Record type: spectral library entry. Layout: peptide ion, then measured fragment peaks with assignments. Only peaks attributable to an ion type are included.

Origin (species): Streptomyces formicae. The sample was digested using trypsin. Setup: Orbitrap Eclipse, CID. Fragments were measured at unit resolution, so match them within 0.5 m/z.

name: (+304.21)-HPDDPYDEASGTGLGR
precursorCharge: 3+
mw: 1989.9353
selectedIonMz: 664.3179
mzs: [385.15, 402.22, 414.21, 442.24, 443.26, 503.29, 560.33, 572.75, 611.76, 629.33, 636.40, 637.77, 654.44, 718.39, 719.34, 769.37, 770.27, 775.80, 847.45, 962.42, 1222.49]
intensities: [508, 101, 114, 592, 92, 134, 308, 483, 427, 160, 999, 502, 202, 271, 134, 388, 196, 449, 228, 222, 168]
ion: ["b4++ or y4-NH3", "y4", "a1", "b1", "b1 13C", "y5", "y6", "b7++", "y12++", "y7-H2O", "b3-H2O", "b8++", "b3", "y8", "y8 13C", "b4", "b4 13C", "y15++", "y9", "y10", "y12"]
Certainty: near certain